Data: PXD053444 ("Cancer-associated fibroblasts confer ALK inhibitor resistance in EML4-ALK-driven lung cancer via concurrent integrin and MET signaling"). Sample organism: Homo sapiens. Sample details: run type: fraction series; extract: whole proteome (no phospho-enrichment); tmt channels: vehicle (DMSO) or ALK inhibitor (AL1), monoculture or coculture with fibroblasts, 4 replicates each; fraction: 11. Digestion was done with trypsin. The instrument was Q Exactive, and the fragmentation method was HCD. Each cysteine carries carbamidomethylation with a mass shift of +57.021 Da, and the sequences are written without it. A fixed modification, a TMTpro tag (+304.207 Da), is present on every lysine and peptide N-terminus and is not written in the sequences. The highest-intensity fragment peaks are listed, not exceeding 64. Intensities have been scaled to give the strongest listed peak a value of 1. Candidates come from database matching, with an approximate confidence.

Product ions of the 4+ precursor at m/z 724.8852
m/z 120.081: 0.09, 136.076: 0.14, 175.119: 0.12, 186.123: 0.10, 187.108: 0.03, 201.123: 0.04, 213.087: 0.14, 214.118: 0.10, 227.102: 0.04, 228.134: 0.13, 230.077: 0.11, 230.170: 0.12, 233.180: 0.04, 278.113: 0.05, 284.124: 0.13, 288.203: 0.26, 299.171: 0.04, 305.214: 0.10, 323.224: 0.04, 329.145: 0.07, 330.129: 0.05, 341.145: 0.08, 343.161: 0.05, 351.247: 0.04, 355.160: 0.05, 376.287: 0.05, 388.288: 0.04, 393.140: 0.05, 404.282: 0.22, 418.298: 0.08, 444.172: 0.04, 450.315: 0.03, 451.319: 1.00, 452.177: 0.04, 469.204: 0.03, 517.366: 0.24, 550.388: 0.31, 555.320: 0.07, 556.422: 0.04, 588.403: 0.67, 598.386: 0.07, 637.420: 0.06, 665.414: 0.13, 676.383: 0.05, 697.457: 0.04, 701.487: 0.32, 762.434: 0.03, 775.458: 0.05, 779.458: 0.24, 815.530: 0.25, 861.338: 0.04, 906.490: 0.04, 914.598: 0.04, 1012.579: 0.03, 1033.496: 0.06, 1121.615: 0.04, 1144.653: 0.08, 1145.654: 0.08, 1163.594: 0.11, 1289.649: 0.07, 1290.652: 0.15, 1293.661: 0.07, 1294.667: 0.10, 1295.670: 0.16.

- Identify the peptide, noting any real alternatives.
  VIAINVDDPDAANYNDINDVK, very strong, 99%

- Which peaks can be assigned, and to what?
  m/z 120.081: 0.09 [none], 136.076: 0.14 [immonium Y], 175.119: 0.12 [none], 186.123: 0.10 [int. NV-CO], 187.108: 0.03 [none], 201.123: 0.04 [none], 213.087: 0.14 [int. DP], 214.118: 0.10 [int. NV], 227.102: 0.04 [none], 228.134: 0.13 [int. IN], 230.077: 0.11 [int. ND], 230.170: 0.12 [none], 233.180: 0.04 [none], 278.113: 0.05 [int. NY], 284.124: 0.13 [int. PDA], 288.203: 0.26 [none], 299.171: 0.04 [int. AIN], 305.214: 0.10 [cleaved tag], 323.224: 0.04 [none], 329.145: 0.07 [int. NVD], 330.129: 0.05 [int. VDD], 341.145: 0.08 [none], 343.161: 0.05 [int. NDI], 351.247: 0.04 [none], 355.160: 0.05 [int. PDAA], 376.287: 0.05 [a1], 388.288: 0.04 [none], 393.140: 0.05 [int. YND], 404.282: 0.22 [b1], 418.298: 0.08 [none], 444.172: 0.04 [int. NVDD], 450.315: 0.03 [none], 451.319: 1.00 [y1], 452.177: 0.04 [none], 469.204: 0.03 [int. PDAAN], 517.366: 0.24 [b2], 550.388: 0.31 [y2], 555.320: 0.07 [none], 556.422: 0.04 [none], 588.403: 0.67 [b3], 598.386: 0.07 [none], 637.420: 0.06 [none], 665.414: 0.13 [y3], 676.383: 0.05 [none], 697.457: 0.04 [none], 701.487: 0.32 [b4], 762.434: 0.03 [y4-NH3], 775.458: 0.05 [none], 779.458: 0.24 [y4], 815.530: 0.25 [b5], 861.338: 0.04 [none], 906.490: 0.04 [none], 914.598: 0.04 [b6], 1012.579: 0.03 [none], 1033.496: 0.06 [none], 1121.615: 0.04 [y7], 1144.653: 0.08 [b8], 1145.654: 0.08 [b8 isotope], 1163.594: 0.11 [none], 1289.649: 0.07 [none], 1290.652: 0.15 [none], 1293.661: 0.07 [none], 1294.667: 0.10 [none], 1295.670: 0.16 [none].

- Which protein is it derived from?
  Inorganic pyrophosphatase (PPA1, Q15181), residues 156 to 176.

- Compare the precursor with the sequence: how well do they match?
  Theory gives m/z 724.8851; the error is then +0.2 ppm.